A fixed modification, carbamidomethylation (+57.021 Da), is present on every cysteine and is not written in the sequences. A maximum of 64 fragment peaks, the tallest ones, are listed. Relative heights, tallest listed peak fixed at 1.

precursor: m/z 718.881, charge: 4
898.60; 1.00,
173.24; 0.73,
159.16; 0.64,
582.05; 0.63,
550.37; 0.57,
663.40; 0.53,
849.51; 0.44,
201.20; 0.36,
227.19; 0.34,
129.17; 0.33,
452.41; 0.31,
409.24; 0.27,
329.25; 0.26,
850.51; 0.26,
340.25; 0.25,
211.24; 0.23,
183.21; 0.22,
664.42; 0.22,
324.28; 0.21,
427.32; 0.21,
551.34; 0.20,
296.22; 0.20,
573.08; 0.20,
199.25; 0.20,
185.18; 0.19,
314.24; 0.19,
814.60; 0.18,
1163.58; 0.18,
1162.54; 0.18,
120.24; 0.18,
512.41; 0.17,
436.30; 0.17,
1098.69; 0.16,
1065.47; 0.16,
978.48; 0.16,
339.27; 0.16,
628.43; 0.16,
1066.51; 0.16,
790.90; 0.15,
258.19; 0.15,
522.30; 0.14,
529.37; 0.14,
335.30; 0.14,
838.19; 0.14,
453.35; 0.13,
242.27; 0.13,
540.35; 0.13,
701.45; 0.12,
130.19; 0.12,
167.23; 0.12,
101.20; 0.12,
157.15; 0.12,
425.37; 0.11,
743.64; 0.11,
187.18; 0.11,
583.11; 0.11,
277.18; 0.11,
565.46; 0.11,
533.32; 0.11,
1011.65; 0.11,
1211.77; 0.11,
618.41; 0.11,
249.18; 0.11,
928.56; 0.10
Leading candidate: SLQEAVM[+15.9949]EEIIKPILPSEWLNTSTK, very strong
Matched intensity: 48% | Cleavages seen: 13 of 24 | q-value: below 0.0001 | Stretches of unproven order: S1-L2, E4-A5, M7-K12, P13-L15, S23-K25
Peak annotations:
a2: 173.24
imm W: 159.16
y10^2+: 582.05
y5: 550.37
y6: 663.40
y7: 849.51
b2: 201.20
y1-H2O: 129.17
b3: 329.25
y7 isotope: 850.51
b2-H2O: 183.21
y6 isotope: 664.42
y5 isotope: 551.34
y10: 1162.54
y4: 436.30
y9: 1065.47
y8: 978.48
b6: 628.43
b5: 529.37
y3: 335.30
y7^2+: 425.37
y13^2+: 743.64
y5-NH3 or y9^2+: 533.32

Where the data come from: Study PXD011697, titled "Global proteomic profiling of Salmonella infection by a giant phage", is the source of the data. Organism: Salmonella phage SPN3US. Conditions of this sample: material: cells; medium: M9CA medium with glucose. Enzyme: trypsin. Instrument used: Orbitrap Fusion Lumos. MS2 resolution: low (0.5 m/z tolerance).